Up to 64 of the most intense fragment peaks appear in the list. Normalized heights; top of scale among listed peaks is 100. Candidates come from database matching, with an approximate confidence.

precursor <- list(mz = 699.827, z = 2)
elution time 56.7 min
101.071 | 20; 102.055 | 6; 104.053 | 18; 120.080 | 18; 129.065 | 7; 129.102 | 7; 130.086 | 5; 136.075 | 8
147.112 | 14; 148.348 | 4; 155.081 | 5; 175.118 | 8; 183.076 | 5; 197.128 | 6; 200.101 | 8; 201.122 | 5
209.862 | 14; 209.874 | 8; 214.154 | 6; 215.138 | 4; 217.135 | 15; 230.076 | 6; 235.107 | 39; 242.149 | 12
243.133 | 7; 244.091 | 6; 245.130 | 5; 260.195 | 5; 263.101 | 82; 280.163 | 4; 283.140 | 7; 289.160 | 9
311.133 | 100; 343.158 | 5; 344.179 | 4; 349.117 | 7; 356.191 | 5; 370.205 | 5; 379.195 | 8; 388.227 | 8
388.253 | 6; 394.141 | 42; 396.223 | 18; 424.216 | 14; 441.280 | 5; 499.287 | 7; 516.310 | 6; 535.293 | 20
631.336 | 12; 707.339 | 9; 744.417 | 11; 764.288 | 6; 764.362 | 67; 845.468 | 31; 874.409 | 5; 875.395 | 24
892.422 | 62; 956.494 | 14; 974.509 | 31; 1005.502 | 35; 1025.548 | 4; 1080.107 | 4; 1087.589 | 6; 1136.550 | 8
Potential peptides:
#1 DFMIQGGDFVNR - 99%
Intensity explained: 54%; Bonds covered: 9 of 11; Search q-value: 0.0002; Protein: Peptidyl-prolyl cis-trans isomerase (LOC116286995, A0A6P8H1B5); Residues: 105-116
Ion assignments: 175.118 [y1+] | 289.160 [y2+] | 388.227 [y3+] | 535.293 [y4+] | 707.339 [y6+] | 764.362 [y7+] | 892.422 [y8+] | 1005.502 [y9+] | 1136.550 [y10+] | 263.101 [b2+] | 394.141 [b3+] | 874.409 [y8-H2O+] | 875.395 [y8-NH3+] | 235.107 [a2+] | 214.154 [internal IQ-CO] | 217.135 [internal MI-CO] | 230.076 [internal GGD] | 242.149 [internal IQ] | 245.130 [internal MI] | 356.191 [internal IQGG] | 101.071 [imm(Q)] | 104.053 [imm(M)] | 120.080 [imm(F)]

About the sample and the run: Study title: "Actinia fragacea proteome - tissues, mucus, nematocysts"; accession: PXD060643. organism=Actinia fragacea. Recorded for this sample: extract: SDT buffer protein extract, trypsin digest. Protein cleavage by trypsin. Data acquired on Q Exactive HF.